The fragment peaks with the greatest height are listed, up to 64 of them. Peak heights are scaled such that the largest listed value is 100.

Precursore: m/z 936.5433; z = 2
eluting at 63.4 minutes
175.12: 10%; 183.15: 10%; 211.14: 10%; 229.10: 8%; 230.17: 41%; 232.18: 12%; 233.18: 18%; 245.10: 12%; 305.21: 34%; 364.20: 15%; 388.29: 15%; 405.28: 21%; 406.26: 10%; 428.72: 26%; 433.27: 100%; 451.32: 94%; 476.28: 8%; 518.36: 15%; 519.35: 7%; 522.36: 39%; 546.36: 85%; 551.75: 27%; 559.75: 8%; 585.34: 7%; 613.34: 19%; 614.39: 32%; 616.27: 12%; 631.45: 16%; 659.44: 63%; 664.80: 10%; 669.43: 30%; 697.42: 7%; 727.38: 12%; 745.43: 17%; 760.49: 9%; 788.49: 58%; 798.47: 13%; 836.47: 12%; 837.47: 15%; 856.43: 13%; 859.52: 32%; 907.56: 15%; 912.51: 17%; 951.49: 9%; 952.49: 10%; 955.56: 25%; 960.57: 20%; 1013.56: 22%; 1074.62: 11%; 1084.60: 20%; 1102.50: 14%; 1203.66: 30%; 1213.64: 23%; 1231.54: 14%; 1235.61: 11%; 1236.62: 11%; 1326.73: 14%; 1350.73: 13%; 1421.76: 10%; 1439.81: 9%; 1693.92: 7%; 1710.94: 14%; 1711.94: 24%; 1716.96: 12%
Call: (+304.21)-QLIEATNEFAK(+304.21) (confidence 0.99)
PTMs: a TMTpro tag on the N-terminus and a TMTpro tag on K11
Monoisotopic mass: 1871.0650 Da
Intensity explained: 59%
Bonds covered: 10 of 10
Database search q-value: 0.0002
Measured neutral mass: 1871.072 Da
Ion assignments: y1 451.32, y2 522.36, y3 669.43, y4 798.47, y5 912.51, y6 1013.56, y7 1084.60, y8 1213.64, y9 1326.73, y10 1439.81, b1 433.27, b2 546.36, b3 659.44, b4 788.49, b5 859.52, b6 960.57, b7 1074.62, b8 1203.66, b9 1350.73, b10 1421.76, a1 405.28, a2 518.36, a3 631.45, a4 760.49, intact tag 305.21

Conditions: Organism(s): Mus musculus. Conditions of this sample: material: heart tissue; fraction: 40. Proteolysis was carried out with trypsin. The instrument was Q Exactive HF, and the fragmentation method was HCD.